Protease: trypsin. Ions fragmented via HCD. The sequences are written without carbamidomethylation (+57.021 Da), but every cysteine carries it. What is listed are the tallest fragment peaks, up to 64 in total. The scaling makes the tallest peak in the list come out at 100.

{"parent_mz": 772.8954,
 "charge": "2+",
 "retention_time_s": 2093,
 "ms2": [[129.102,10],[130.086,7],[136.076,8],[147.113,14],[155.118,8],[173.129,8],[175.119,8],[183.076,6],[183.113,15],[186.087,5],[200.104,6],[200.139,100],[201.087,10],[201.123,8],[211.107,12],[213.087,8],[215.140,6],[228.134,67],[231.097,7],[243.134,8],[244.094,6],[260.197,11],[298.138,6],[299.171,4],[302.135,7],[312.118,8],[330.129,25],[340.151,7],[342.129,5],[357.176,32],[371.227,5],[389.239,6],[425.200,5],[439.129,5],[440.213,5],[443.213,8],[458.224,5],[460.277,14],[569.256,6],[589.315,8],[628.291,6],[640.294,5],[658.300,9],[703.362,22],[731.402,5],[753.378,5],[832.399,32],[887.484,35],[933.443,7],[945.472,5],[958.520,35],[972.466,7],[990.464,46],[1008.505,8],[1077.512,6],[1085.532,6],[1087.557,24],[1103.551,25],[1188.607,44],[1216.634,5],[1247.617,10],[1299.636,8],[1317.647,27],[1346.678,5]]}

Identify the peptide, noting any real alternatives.
  NLETEAIANEAEIK, confident, 99%

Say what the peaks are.
* 129.10 = y1-H2O
* 130.09 = y1-NH3
* 147.11 = y1
* 183.08 = EA-H2O internal
* 186.09 = AN internal
* 200.14 = a2
* 201.09 = EA internal
* 211.11 = b2-NH3
* 213.09 = ET-H2O internal
* 215.14 = LE-CO internal
* 228.13 = b2
* 231.10 = ET internal
* 243.13 = LE internal
* 244.09 = NE internal
* 260.20 = y2
* 299.17 = IAN internal
* 302.14 = TEA internal
* 312.12 = EAE-H2O internal
* 330.13 = EAE internal
* 340.15 = b3-NH3
* 357.18 = b3
* 371.23 = y3-H2O
* 389.24 = y3
* 440.21 = b4-H2O
* 443.21 = EAEI internal
* 458.22 = b4
* 460.28 = y4
* 569.26 = b5-H2O
* 589.32 = y5
* 640.29 = b6-H2O
* 658.30 = b6
* 703.36 = y6
* 753.38 = b7-H2O
* 887.48 = y8
* 958.52 = y9
* 1087.56 = y10
* 1188.61 = y11
* 1299.64 = y12-H2O
* 1317.65 = y12

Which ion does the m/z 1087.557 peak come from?
That's y10 at m/z 1087.557, in other words the last 10 residues (EAIANEAEIK), charge 1+.

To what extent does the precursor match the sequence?
The deviation from the calculated m/z of 772.8938 is +2.1 ppm.